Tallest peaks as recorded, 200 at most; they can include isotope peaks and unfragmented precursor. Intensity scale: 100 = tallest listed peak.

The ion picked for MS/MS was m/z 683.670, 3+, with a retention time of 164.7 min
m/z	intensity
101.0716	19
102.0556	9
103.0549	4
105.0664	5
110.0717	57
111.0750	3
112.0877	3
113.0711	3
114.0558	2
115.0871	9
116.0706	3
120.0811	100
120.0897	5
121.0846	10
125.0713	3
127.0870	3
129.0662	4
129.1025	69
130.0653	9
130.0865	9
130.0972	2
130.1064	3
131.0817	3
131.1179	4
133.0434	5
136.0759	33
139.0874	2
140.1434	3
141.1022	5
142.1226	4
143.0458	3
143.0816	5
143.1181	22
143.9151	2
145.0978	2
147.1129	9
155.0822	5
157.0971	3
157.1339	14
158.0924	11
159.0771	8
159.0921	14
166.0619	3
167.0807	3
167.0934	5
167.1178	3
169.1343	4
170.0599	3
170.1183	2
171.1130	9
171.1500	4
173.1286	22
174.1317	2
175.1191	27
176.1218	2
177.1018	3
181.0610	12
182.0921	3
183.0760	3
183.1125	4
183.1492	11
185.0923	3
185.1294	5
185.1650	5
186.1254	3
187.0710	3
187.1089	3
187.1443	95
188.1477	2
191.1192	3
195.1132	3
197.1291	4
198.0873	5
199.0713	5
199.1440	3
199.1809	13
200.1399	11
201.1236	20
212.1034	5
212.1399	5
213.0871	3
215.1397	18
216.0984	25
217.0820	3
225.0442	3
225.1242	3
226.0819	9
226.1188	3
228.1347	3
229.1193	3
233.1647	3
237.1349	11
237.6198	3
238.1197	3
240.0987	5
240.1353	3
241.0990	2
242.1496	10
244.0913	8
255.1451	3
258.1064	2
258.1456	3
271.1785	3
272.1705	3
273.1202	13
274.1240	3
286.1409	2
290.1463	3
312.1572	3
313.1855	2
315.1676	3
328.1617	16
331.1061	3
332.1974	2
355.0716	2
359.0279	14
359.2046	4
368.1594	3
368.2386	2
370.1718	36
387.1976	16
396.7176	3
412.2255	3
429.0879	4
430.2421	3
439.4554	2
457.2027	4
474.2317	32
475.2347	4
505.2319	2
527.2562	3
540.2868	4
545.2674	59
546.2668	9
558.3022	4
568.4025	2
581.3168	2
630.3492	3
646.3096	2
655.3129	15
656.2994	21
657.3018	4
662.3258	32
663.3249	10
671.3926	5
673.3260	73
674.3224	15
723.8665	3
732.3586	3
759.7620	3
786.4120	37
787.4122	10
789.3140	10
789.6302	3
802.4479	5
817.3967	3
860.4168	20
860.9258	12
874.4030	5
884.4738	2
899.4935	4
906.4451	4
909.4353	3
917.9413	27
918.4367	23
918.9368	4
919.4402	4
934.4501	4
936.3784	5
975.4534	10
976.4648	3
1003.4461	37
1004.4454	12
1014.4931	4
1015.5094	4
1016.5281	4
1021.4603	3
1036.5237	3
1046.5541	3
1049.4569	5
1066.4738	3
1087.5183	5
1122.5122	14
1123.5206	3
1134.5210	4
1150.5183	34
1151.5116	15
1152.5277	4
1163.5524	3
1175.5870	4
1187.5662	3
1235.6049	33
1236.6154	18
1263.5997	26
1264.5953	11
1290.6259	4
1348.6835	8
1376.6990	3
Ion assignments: y2 +RD = 290.1463, y3 +P = 387.1976, y4 +S = 474.2317, y4++ = 237.6198, y5 +A = 545.2674, y6 +Q = 673.3260, y7 +I = 786.4120, y8 +L = 899.4935, y9 +F = 1046.5541, y10 +E = 1175.5870, y11 +D = 1290.6259, y12++ +R = 723.8665, y14++ +SW = 860.4168, y15++ +D = 917.9413, b2 +TL = 215.1397, b7 = 874.4030, b8 +E = 1003.4461, b9 +F = 1150.5183, b10 +L = 1263.5997, b11 +I = 1376.6990, y2-NH3 = 273.1202, y3-NH3 = 370.1718, y4-NH3 = 457.2027, y5-H2O = 527.2562, y6-H2O = 655.3129, y6-NH3 = 656.2994, y6-H2O++ = 328.1617, y15-NH3++ = 909.4353, b2-H2O = 197.1291, b3-H2O = 312.1572, a2 = 187.1443, a8 = 975.4534, a10 = 1235.6049, a11 = 1348.6835, internal-AS-CO = 131.0817, internal-SP-CO = 157.0971, internal-AS = 159.0771, internal-SP-H2O = 167.0807, internal-SP = 185.0923, internal-LD-CO = 201.1236, internal-LD = 229.1193, internal-IQ = 242.1496, internal-IQA = 313.1855, internal-DEFL = 505.2319, immonium Q = 101.0716, immonium E = 102.0556, immonium R-NH3 = 112.0877, immonium F = 120.0811, immonium W = 159.0921, immonium F iso1 = 121.0846, a2 iso1 = 188.1477, y2-NH3 iso1 = 274.1240, y4 iso1 = 475.2347, y5 iso1 = 546.2668, y6-NH3 iso1 = 657.3018, y7 iso1 = 787.4122, y14++ iso1 = 860.9258, y15++ iso1 = 918.4367, y15++ iso2 = 918.9368, y15++ iso3 = 919.4402, a8 iso1 = 976.4648, b8 iso1 = 1004.4454, b9 iso1 = 1151.5116, a10 iso1 = 1236.6154, b10 iso1 = 1264.5953
Possible identities: {"TLDSWRDEFLIQASPRD": "firm"}
Modifications: none
Chemical formula: C90H137N25O30
Theoretical neutral mass: 2047.9963 Da
Cleavages seen: 13 of 16
Source protein: Ras-related protein Rab-7a (RAB7A, P51149)
Residues whose order the peaks leave open: T1-L2, S4-W5, R16-D17

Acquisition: The sample was sourced from Homo sapiens. The sample: material: peripheral blood mononuclear cells; treatment: untreated control; extract: cytoplasmic proteins; method: LC-MS/MS, Q Exactive. Ion dissociation was performed by HCD.